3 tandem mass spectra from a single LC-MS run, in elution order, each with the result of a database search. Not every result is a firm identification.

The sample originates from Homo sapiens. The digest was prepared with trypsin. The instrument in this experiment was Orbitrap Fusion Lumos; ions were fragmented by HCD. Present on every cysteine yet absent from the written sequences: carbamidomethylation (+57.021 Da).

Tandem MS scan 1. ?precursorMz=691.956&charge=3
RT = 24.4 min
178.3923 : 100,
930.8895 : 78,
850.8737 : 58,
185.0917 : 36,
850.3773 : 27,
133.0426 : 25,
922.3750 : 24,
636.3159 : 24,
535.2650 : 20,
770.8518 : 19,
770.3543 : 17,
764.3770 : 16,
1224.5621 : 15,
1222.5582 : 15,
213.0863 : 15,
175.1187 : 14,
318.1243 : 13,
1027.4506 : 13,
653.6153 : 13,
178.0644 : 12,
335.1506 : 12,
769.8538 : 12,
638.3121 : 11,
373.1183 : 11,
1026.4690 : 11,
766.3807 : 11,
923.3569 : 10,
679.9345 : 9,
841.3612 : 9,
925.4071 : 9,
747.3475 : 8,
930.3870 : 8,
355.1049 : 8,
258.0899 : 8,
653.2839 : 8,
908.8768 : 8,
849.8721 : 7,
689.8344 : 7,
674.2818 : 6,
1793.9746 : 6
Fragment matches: -
Best hit: no confident match

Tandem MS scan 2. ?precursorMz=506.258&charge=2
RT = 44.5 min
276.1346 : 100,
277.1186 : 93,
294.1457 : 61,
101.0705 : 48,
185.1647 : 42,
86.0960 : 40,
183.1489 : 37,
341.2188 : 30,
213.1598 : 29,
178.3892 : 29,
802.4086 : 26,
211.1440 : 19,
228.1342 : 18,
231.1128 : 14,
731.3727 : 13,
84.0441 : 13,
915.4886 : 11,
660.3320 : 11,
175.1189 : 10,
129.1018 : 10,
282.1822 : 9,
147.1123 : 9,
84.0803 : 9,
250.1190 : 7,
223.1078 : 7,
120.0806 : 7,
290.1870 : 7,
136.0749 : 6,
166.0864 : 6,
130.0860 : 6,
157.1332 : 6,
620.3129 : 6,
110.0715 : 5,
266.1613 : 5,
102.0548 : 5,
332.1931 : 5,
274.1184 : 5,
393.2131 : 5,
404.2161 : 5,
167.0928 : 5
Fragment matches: -
Best hit: unidentified

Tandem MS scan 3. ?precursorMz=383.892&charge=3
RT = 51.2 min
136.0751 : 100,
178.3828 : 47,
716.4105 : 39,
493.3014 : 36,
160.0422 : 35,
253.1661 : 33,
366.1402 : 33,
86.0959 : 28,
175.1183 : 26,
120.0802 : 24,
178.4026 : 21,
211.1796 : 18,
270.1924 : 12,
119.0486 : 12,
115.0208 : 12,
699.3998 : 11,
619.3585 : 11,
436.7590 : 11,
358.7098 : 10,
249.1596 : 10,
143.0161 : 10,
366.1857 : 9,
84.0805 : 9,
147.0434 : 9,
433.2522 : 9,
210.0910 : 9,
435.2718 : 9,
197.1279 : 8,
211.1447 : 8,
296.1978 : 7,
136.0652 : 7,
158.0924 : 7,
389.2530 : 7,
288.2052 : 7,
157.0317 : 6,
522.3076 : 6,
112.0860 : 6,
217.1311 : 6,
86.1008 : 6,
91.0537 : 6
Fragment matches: -
Best hit: no reliable match